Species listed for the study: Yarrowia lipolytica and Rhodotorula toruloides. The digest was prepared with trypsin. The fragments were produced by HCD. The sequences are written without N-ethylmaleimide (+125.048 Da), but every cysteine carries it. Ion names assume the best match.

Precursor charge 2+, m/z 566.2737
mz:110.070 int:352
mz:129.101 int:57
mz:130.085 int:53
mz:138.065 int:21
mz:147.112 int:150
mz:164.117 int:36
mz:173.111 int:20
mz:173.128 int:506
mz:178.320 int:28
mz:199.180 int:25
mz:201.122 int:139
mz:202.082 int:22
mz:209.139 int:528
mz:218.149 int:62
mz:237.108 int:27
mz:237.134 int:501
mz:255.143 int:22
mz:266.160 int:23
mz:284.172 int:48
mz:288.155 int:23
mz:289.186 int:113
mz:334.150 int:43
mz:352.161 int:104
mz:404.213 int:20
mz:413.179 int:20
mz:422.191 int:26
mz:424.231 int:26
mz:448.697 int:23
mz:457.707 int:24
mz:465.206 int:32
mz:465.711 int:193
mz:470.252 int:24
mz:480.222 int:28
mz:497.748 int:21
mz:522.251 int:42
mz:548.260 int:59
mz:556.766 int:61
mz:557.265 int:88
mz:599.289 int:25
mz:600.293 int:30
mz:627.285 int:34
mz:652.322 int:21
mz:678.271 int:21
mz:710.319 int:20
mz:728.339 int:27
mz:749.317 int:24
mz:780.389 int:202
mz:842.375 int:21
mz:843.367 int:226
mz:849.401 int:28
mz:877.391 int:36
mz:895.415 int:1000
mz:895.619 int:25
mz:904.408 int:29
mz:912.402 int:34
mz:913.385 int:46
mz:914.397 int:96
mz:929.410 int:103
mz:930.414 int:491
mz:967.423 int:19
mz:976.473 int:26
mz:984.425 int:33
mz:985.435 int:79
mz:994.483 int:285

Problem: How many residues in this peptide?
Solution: 11 amino acid residues.

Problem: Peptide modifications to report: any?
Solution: Nope.

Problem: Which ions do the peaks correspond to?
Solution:
147.112 → y1 +K
218.149 → y2 +A
289.186 → y3 +A
404.213 → y4 +D
652.322 → y6 +FT
780.389 → y8 +GA
895.415 → y9 +D
994.483 → y10 +V
497.748 → y10²⁺
237.134 → b2 +HV
352.161 → b3 +D
480.222 → b5 +GA
627.285 → b6 +F
728.339 → b7 +T
843.367 → b8 +D
422.191 → b8²⁺
914.397 → b9 +A
457.707 → b9²⁺
985.435 → b10 +A
129.101 → y1-H2O
130.085 → y1-NH3
201.122 → y2-NH3
877.391 → y9-H2O
976.473 → y10-H2O
334.150 → b3-H2O
710.319 → b7-H2O
413.179 → b8-H2O²⁺
448.697 → b9-H2O²⁺
967.423 → b10-H2O
209.139 → a2
599.289 → a6
557.265 → parent-H2O²⁺
110.070 → imm H

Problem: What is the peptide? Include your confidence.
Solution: HVDGAFTDAAK, 99%